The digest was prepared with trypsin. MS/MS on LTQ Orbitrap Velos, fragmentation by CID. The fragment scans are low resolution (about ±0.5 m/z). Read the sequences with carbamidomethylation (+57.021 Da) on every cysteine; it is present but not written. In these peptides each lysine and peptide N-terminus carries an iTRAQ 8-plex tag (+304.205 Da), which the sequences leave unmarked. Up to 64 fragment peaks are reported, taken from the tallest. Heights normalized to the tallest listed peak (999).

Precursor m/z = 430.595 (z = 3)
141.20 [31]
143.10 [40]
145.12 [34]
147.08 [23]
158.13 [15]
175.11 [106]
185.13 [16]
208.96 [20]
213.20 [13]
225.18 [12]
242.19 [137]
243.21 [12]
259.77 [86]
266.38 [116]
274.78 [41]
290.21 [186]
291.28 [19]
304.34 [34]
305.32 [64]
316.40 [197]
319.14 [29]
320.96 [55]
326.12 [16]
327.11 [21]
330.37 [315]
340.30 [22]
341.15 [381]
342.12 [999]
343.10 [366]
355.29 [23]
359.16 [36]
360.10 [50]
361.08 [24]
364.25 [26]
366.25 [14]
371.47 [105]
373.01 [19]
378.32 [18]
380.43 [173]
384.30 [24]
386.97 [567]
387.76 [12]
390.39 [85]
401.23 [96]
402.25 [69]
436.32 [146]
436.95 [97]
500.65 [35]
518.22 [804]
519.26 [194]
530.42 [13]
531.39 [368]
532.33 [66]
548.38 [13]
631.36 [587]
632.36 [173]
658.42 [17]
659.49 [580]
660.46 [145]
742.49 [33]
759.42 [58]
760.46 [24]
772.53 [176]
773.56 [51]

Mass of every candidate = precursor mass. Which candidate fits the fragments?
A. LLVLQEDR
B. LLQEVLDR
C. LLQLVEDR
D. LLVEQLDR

Candidate C. Matched b and y ions: 9 for A, 10 for B, 13 for C and 10 for D.

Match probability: 0.99
Assigned peaks: y1+ 175.11, y4++ 259.77, b2++ 266.38, y2+ 290.21, y5++ 316.40, b3++ 330.37, y6++ 380.43, b4++ 386.97, a1+ 390.39, y3-H2O+ 401.23, b5++ 436.32, y7++ 436.95, y4+ 518.22, y4+ isotope 519.26, b2+ 531.39, b2+ isotope 532.33, y5+ 631.36, y5+ isotope 632.36, b3+ 659.49, b3+ isotope 660.46, y6+ 759.42, y6+ isotope 760.46, b4+ 772.53, b4+ isotope 773.56